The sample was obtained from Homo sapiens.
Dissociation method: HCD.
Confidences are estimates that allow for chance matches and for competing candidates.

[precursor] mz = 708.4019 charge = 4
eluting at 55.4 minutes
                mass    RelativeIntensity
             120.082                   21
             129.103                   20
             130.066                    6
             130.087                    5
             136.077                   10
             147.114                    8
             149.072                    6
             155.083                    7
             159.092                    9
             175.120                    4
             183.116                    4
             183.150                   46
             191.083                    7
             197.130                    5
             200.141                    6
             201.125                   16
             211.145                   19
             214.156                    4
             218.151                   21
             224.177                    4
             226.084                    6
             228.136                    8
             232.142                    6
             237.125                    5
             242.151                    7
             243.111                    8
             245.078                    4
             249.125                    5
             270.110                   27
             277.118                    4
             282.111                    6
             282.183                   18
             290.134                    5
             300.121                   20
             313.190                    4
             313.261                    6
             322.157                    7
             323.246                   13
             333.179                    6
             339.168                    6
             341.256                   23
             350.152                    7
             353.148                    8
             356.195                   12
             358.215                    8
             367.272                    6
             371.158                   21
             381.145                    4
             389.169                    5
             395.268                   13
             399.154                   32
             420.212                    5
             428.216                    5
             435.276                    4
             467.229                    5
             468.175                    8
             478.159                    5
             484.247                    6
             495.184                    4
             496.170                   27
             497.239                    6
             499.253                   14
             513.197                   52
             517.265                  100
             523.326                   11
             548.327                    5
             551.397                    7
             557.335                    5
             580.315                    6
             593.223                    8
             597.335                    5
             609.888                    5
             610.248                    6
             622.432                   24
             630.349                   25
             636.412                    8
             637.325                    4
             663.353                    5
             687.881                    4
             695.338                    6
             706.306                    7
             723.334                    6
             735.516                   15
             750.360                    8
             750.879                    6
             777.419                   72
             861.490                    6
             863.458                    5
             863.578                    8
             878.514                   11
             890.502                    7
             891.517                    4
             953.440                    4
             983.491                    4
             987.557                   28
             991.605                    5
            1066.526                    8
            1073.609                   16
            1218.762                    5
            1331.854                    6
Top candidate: KIVPIAIQLNQIPGDENPIFLPSDAK, 0.99
Modified residues: none; Formula: C130H212N32O38; Precursor error: +5.1 ppm; Intensity explained: 67%; Cleavages seen: 16 of 25; Order not shown by the fragments: K1-V3, P4-I5, L9-Q11, P13-N17
Explained peaks: {"imm(F)": 120.08, "y1-H2O": 129.10, "y1-NH3": 130.09, "y1": 147.11, "int PG": 155.08, "int VP": 197.13, "y2-H2O": 200.14, "y2-NH3": 201.13, "b4-NH3^2": 211.15, "int IQ-CO": 214.16, "y2": 218.15, "b2-H2O": 224.18, "int LN": 228.14, "int IQ": 242.15, "int NQ": 243.11, "int DE": 245.08, "int PGD": 270.11, "int PSD-H2O": 282.11, "int PIA": 282.18, "int PSD": 300.12, "int AIQ": 313.19, "a3": 313.26, "b3-H2O": 323.25, "y3": 333.18, "b3": 341.26, "int QLN": 356.20, "int PIF": 358.22, "int PSDA": 371.16, "int PIAI": 395.27, "int PGDE": 399.15, "y4": 420.21, "y5-H2O": 499.25, "int PGDEN": 513.20, "y5": 517.27, "int PIAIQ": 523.33, "b5": 551.40, "b11^2": 609.89, "int PGDENP": 610.25, "b6": 622.43, "y6": 630.35, "int PIAIQL": 636.41, "b7": 735.52, "y7": 777.42, "b8": 863.58, "y8": 890.50, "y9": 987.56, "b11": 1218.76, "b12": 1331.85}